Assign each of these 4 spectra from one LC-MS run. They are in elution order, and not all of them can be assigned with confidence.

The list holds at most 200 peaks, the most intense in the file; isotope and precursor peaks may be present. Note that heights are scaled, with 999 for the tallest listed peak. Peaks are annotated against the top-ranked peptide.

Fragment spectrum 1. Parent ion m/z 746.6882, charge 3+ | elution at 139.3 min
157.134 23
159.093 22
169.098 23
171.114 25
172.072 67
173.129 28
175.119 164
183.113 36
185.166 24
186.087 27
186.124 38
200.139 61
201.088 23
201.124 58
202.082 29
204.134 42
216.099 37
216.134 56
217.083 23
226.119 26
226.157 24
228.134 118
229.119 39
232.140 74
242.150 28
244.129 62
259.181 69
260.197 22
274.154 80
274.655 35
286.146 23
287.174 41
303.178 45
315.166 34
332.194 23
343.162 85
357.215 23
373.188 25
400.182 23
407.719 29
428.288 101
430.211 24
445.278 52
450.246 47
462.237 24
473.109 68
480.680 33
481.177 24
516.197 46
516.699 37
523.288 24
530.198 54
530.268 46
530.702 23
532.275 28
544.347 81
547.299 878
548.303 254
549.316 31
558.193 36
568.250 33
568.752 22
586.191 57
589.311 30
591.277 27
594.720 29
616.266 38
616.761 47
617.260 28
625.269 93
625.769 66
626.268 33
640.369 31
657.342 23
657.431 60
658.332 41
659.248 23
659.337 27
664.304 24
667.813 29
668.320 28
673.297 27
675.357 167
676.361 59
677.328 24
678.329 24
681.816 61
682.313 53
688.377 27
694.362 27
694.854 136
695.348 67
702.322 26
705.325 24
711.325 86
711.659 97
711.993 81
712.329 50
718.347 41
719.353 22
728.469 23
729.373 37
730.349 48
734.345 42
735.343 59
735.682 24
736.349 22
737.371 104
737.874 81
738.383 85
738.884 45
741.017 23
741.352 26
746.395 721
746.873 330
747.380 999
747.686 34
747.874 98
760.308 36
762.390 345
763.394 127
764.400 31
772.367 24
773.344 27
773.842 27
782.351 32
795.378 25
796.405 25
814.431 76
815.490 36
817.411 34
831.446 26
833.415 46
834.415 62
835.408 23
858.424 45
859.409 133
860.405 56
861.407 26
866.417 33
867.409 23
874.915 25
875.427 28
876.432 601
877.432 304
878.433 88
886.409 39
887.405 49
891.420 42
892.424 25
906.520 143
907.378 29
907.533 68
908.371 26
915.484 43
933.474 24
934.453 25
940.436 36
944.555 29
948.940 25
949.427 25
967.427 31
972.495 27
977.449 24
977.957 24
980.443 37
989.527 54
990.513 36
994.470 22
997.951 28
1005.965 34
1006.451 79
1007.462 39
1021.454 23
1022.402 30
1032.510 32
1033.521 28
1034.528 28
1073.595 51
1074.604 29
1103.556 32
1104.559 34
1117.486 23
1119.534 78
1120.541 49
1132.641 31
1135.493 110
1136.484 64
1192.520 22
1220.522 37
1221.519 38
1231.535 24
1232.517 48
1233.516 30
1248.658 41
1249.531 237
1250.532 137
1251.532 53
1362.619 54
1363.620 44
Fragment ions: 547.30 = y4; 876.43 = y7; 762.39 = y6; 877.43 = y7 iso1; 548.30 = y4 iso1; 1249.53 = b11; 675.36 = y5; 175.12 = y1; 1250.53 = b11 iso1; 859.41 = y7-NH3; 763.39 = y6 iso1; 228.13 = b3; 1135.49 = b10; 625.27 = b11^2; 878.43 = y7 iso2; 343.16 = b4; 274.15 = y4^2; 1006.45 = b9; 1119.53 = precursor^2; 625.77 = b11^2 iso1; 200.14 = a3; 681.82 = b12^2; 676.36 = y5 iso1; 201.12 = int(LD-CO); 860.41 = y7-NH3 iso1; 989.53 = y8; 1362.62 = b12; 682.31 = b12^2 iso1; 1251.53 = b11 iso2; 1232.52 = b11-NH3; 616.76 = b11-NH3^2; 450.25 = y3; 530.27 = y4-NH3; 303.18 = y2; 858.42 = y7-H2O; 1363.62 = b12 iso1; 891.42 = b8; 658.33 = y5-NH3; 287.17 = int(TK[Carbamidomethyl]); 1007.46 = b9 iso1; 229.12 = int(LD); 616.27 = b11-H2O^2; 216.10 = int(SQ); 274.66 = y4^2 iso1; 1104.56 = y9 iso1; 315.17 = a4; 1005.97 = y16^2; 626.27 = b11^2 iso2; 568.25 = b10^2; 1103.56 = y9; 782.35 = b14^2; 764.40 = y6 iso2; 1233.52 = b11-NH3 iso1; 202.08 = int(NS); 617.26 = b11-NH3^2 iso1; 591.28 = b6; 673.30 = b12-NH3^2; 773.84 = b14-H2O^2 iso1; 659.34 = y5-NH3 iso1; 773.34 = b14-H2O^2; 972.50 = y8-NH3; 741.35 = precursor-NH3^3 iso1; 861.41 = y7-NH3 iso2; 226.12 = int(QP); 892.42 = b8 iso1; 373.19 = y6-NH3^2; 874.92 = y14^2; 171.11 = int(GL); 430.21 = y7-NH3^2; 1231.54 = b11-H2O; 1117.49 = b10-H2O; 741.02 = precursor-NH3^3; 568.75 = b10^2 iso1
Proposed sequence: GGLDFTK[Carbamidomethyl]DDENINSQPFQR 55%; else GGLDFTKD[Carbamidomethyl]DENINSQPFQR 15%

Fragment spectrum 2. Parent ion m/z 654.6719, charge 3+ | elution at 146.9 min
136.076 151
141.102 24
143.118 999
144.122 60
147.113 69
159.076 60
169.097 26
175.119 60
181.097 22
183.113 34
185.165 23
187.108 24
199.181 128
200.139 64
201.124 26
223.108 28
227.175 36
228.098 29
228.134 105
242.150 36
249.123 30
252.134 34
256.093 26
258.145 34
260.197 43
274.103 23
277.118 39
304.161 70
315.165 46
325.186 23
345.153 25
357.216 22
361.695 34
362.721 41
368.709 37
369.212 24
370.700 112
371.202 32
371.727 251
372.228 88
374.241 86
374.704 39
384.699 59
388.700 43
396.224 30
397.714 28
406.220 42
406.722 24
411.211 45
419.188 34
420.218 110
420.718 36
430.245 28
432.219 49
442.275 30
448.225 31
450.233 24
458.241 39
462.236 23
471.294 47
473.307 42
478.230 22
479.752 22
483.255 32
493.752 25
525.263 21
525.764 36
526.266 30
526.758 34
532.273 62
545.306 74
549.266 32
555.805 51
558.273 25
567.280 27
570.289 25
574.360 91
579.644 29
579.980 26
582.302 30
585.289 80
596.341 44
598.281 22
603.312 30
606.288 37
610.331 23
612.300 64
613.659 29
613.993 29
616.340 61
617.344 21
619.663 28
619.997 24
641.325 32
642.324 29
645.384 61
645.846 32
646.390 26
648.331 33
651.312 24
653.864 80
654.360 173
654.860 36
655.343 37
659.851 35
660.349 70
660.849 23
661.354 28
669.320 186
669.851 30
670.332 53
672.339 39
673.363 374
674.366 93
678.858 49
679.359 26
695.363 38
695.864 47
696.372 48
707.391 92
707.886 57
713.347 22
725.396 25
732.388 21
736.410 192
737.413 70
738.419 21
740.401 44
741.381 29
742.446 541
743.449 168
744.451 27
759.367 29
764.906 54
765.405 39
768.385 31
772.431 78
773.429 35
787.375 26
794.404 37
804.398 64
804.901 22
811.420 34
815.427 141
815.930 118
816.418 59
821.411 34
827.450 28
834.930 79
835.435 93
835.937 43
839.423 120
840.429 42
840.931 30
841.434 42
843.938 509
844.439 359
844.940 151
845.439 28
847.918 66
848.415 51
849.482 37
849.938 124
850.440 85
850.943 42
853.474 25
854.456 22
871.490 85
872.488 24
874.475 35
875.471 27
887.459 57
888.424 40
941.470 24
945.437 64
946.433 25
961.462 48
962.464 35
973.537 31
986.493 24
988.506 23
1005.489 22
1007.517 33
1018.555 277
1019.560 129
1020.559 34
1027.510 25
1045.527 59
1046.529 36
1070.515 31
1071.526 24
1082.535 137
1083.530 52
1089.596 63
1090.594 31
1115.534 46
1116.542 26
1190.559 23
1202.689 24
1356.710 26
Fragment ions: 673.36 = y6; 136.08 = imm(Y); 228.13 = int(AVG); 674.37 = y6 iso1; 585.29 = int(PTLGTD); 772.43 = y7; 545.31 = y4; 304.16 = y2; 616.34 = y5; 159.08 = b2; 175.12 = y1; 1045.53 = y10; 887.46 = y8; 432.22 = y3; 678.86 = y13^2; 315.17 = b4; 606.29 = b6; 1046.53 = y10 iso1; 242.15 = int(GAL); 773.43 = y7 iso1; 258.15 = b3; 669.85 = y13-H2O^2; 256.09 = int(GTD-H2O); 679.36 = y13^2 iso1; 1356.71 = y13; 1027.51 = y10-H2O; 450.23 = a5; 369.21 = int(PTLG); 1190.56 = b12; 988.51 = y9; 274.10 = int(GTD); 478.23 = b5; 617.34 = y5 iso1
Proposed sequence: SAVGYQPTLGTDVGALQER 99%

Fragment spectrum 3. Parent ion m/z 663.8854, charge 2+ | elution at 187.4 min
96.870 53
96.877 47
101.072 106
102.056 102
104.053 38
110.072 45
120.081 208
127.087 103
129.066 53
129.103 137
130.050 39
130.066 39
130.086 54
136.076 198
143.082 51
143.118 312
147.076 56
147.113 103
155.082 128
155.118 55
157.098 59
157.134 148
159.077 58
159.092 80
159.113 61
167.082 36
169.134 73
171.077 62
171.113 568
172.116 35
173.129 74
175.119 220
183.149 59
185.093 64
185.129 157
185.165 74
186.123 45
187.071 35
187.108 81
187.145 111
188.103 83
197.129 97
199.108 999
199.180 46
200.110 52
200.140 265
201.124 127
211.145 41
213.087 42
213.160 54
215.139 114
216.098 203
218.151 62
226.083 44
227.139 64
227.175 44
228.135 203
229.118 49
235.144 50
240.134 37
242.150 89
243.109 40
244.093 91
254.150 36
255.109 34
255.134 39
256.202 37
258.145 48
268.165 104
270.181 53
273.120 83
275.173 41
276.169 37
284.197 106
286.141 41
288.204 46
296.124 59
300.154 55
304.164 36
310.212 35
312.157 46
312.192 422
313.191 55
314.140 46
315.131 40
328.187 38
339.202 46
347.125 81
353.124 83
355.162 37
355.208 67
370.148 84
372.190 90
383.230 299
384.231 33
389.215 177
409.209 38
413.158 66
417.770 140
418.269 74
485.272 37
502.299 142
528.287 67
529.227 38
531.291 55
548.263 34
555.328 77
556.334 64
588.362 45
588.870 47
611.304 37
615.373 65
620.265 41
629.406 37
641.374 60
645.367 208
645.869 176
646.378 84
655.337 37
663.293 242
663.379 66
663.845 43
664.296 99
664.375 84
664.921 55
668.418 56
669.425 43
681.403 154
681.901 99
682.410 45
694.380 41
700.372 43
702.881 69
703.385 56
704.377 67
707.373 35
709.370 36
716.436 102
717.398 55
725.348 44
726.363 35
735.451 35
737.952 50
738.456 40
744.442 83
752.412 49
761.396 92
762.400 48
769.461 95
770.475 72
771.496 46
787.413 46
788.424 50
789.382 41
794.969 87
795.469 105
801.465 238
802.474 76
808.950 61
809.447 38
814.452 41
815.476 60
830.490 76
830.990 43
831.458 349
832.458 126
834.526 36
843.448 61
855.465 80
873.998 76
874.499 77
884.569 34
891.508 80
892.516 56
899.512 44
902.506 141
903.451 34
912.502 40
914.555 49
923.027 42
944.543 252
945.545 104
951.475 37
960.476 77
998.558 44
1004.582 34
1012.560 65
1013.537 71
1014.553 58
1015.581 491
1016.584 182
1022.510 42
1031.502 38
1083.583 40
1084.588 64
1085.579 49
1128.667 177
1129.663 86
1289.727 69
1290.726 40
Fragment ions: 199.11 = b2; 171.11 = a2; 1015.58 = y9; 312.19 = b3; 831.46 = y7; 383.23 = b4; 944.54 = y8; 1016.58 = y9 iso1; 389.22 = y3; 1128.67 = y10; 502.30 = y4; 129.10 = y1-H2O; 832.46 = y7 iso1; 284.20 = a3; 101.07 = imm(Q); 945.55 = y8 iso1; 147.11 = y1; 716.44 = y6; 372.19 = y3-NH3; 1129.66 = y10 iso1; 300.15 = int(AID); 130.09 = y1-NH3; 200.11 = b2 iso1; 258.15 = y2-NH3; 998.56 = y9-NH3; 275.17 = y2; 694.38 = b7-H2O; 485.27 = y4-NH3; 172.12 = a2 iso1; 384.23 = b4 iso1
Proposed sequence: [Delta:H(2)C(2)]-TAIAIDTILNQK 85%

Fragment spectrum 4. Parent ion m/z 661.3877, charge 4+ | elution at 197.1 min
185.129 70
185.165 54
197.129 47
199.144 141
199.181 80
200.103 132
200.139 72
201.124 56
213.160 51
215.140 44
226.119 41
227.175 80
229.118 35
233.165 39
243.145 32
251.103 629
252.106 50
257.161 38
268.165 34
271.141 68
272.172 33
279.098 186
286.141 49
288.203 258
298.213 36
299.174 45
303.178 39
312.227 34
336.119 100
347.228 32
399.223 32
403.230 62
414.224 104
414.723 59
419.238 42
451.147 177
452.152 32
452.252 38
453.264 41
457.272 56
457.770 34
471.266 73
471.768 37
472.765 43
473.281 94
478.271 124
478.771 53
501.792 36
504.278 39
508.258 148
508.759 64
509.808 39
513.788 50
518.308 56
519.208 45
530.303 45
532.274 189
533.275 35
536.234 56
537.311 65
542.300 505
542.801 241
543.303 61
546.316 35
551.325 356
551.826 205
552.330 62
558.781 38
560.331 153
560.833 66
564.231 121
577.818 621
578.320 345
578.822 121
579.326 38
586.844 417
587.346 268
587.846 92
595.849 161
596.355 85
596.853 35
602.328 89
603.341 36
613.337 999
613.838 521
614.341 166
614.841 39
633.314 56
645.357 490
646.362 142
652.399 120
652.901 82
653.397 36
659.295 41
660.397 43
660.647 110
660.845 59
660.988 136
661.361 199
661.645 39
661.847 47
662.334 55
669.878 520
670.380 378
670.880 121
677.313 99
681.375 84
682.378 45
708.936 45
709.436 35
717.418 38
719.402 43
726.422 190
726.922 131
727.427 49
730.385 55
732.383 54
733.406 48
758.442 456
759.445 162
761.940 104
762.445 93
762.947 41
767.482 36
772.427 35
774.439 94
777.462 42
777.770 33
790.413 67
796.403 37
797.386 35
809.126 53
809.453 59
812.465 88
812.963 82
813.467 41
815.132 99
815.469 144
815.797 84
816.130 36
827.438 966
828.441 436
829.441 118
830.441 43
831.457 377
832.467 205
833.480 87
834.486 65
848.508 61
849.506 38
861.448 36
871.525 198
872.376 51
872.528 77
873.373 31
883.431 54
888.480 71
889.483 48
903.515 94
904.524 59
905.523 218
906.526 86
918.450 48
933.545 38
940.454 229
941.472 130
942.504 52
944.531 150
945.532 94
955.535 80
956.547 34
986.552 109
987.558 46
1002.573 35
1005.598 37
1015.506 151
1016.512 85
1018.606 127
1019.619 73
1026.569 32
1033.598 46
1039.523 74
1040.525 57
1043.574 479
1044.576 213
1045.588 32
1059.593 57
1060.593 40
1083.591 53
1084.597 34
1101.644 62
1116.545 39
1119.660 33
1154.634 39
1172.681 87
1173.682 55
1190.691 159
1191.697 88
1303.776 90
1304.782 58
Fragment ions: 613.34 = y13^2; 827.44 = y8; 577.82 = y12^2; 613.84 = y13^2 iso1; 669.88 = y14^2; 542.30 = y11^2; 828.44 = y8 iso1; 586.84 = b13-H2O^2; 670.38 = y14^2 iso1; 551.33 = b12-H2O^2; 578.32 = y12^2 iso1; 587.35 = b13-H2O^2 iso1; 542.80 = y11^2 iso1; 905.52 = b10; 551.83 = b12-H2O^2 iso1; 726.42 = y15^2; 614.34 = y13^2 iso2; 595.85 = b13^2; 1190.69 = b13; 560.33 = b12^2; 815.47 = y26^3 iso1; 199.14 = b2; 200.10 = int(AAG); 726.92 = y15^2 iso1; 1018.61 = b11; 478.27 = y9^2; 578.82 = y12^2 iso2; 670.88 = y14^2 iso2; 829.44 = y8 iso2; 761.94 = y16^2; 414.22 = y8^2; 815.13 = y26^3; 473.28 = y5; 762.45 = y16^2 iso1; 587.85 = b13-H2O^2 iso2; 1303.78 = b14; 602.33 = y6; 1191.70 = b13 iso1; 812.47 = y17^2; 1172.68 = b13-H2O; 906.53 = b10 iso1; 596.36 = b13^2 iso1; 815.80 = y26^3 iso2; 812.96 = y17^2 iso1; 227.18 = int(LL); 955.54 = y9; 199.18 = int(LL-CO); 200.14 = int(AK); 185.13 = int(IA); 271.14 = int(AAGA); 560.83 = b12^2 iso1; 552.33 = b12-H2O^2 iso2; 1101.64 = b12-H2O; 543.30 = y11^2 iso2; 414.72 = y8^2 iso1; 1304.78 = b14 iso1; 201.12 = int(SL); 1173.68 = b13-H2O iso1; 730.39 = y7; 185.17 = int(VI-CO); 478.77 = y9^2 iso1; 1083.59 = y11; 213.16 = int(VI); 513.79 = y10^2; 727.43 = y15^2 iso2; 197.13 = int(LT-H2O); 299.17 = int(GIGA); 708.94 = b15^2; 215.14 = int(LT); 830.44 = y8 iso3; 777.46 = b8; 453.26 = b10^2; 226.12 = int(PQ); 813.47 = y17^2 iso2; 762.95 = y16^2 iso2; 614.84 = y13^2 iso3; 509.81 = b11^2; 1154.63 = y12; 303.18 = y3; 257.16 = int(GAK); 717.42 = y15-H2O^2; 579.33 = y12^2 iso3; 298.21 = int(ALL); 816.13 = y26^3 iso3; 709.44 = b15^2 iso1; 596.85 = b13^2 iso2; 312.23 = b3; 1084.60 = y11 iso1; 1119.66 = b12; 1026.57 = y10
Proposed sequence: VVIAGHSLGALTALLAAGAKPQEGIGAR at M+1 99%

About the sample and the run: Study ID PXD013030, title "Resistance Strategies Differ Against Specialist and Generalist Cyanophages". The study examines how naturally resistant marine Synechococcus cyanobacteria resist infection by specialist and generalist cyanophages, and whether resistance acts outside the cell (blocking entry) or inside it (arrest during infection). Proteomics was run on cyanobacterial cultures infected with cyanophages, plus an uninfected culture. For digestion, trypsin was used. The peptide ions were fragmented by HCD; the mass spectrometer was Q Exactive.